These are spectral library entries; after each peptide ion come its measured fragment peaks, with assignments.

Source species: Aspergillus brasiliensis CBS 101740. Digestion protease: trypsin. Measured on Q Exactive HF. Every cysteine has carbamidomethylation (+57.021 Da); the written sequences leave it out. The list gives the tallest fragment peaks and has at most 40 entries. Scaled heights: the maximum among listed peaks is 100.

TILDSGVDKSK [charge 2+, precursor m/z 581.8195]
<peaks>
86.097[12%] <imm. L/I>
100.276[2%]
101.071[4%]
107.746[3%]
129.102[6%] <y1-H2O>
138.385[2%]
139.712[2%]
143.118[2%]
147.112[2%] <y1>
155.193[2%]
158.989[2%]
166.994[2%]
187.144[100%] <a2>
201.122[2%] <internal-LD-CO>
215.139[36%] <b2>
220.699[2%]
226.117[2%]
229.119[4%] <internal-LD>
234.146[3%] <y2>
244.129[5%] <internal-DK>
302.610[3%]
359.153[5%] <internal-DSGV>
360.700[3%] <y7++>
362.239[8%] <y3>
474.752[8%] <y9++>
477.267[4%] <y4>
587.266[2%]
633.352[7%] <y6>
715.360[3%]
720.390[18%] <y7>
721.384[3%]
802.378[4%]
817.403[2%] <y8-H2O>
835.411[17%] <y8>
930.484[7%] <y9-H2O>
948.497[36%] <y9>
</peaks>
ID confidence: confident